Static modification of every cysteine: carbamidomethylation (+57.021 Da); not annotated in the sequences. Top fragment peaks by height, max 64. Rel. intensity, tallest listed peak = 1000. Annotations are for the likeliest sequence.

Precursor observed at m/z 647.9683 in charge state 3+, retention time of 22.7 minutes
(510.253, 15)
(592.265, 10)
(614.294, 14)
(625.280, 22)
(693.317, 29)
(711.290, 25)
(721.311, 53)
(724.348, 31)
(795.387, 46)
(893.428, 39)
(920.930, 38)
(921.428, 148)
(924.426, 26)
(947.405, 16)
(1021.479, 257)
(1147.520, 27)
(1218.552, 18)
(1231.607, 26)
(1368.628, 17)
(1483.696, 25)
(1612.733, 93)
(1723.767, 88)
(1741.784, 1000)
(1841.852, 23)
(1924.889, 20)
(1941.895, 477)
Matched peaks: 510.253: y4 | 625.280: y5 | 711.290: b6 | 724.348: y6 | 795.387: y7 | 893.428: a8 | 920.930: y16(2+) | 921.428: b8 | 924.426: y8 | 1021.479: y9 | 1147.520: b10 | 1218.552: b11 | 1231.607: y11 | 1483.696: y13 | 1612.733: y14 | 1723.767: y15-18 | 1741.784: y15 | 1941.895: parent
Match: TVEEDHPIPEAVDEAYK
Probability: 0.99
Formula: C85H128N20O32
Monoisotopic mass: 1940.9004 Da
Mass error: -8.9 ppm
Cleavages seen: 11 of 16
Organism: Periconia digitata
Measured neutral mass: 1940.883 Da
Residues the ladder does not order: D5-H6, P7-I8, E14-K17

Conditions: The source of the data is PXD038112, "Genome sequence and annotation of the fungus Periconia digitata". The biological material was derived from Periconia digitata. Sample conditions: strain: Y3 (CNCM I-4278); material: mycelium. enzyme=trypsin. Measurements were performed with timsTOF Pro as the instrument.